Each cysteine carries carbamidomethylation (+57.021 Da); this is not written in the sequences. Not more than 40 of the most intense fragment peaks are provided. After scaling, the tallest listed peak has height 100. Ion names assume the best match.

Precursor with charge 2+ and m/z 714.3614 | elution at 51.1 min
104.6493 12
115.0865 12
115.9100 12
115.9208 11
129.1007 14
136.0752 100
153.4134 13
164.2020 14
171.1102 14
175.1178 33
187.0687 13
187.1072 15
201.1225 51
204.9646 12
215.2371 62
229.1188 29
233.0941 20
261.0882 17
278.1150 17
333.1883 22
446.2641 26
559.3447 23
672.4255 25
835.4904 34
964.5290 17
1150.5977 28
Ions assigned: 175.1178 [y_1 +R] | 333.1883 [y_3 +SA] | 446.2641 [y_4 +L] | 559.3447 [y_5 +I] | 672.4255 [y_6 +L] | 835.4904 [y_7 +Y] | 964.5290 [y_8 +E] | 1150.5977 [y_10 +GE] | 278.1150 [b_2 +YN] | 261.0882 [b_2-NH3] | 187.0687 [internal GE] | 201.1225 [internal LS] | 136.0752 [imm(Y)]
Candidate peptides:
1. YNGEEYLILSAR (0.99)
PTMs: none
Elemental formula: C64H98N16O21
Precursor error: -0.7 ppm
Bonds covered: 8 of 11
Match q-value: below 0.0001
Source protein: Co-chaperonin GroES (groES, P9WPE5)
Position in protein: 81-92
Protein's organism: Mycobacterium tuberculosis
Neutral mass: 1426.708 Da

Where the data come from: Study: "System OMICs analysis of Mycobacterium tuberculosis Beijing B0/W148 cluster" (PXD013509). Sampled organism(s): Mycobacterium tuberculosis. Conditions of this sample: material: cells; medium: Middlebrook 7H9 with OADC; extract: whole-cell lysate, in-gel trypsin digest. The proteins underwent trypsin digestion. Instrument | Q Exactive.